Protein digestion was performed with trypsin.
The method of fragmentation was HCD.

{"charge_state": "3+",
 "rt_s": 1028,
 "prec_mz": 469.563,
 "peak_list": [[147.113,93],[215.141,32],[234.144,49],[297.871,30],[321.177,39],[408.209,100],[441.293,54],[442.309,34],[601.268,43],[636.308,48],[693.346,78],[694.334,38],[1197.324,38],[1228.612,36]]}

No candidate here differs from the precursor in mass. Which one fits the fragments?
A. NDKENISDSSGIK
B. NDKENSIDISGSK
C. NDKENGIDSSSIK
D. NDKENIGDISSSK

Answer: D, NDKENIGDISSSK. The number of matched b and y ions is 3 for A, 3 for B, 3 for C and 6 for D.

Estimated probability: 0.99
Peak labels: 147.113 [y1]; 234.144 [y2]; 321.177 [y3]; 408.209 [y4]; 601.268 [b5]; 693.346 [y7]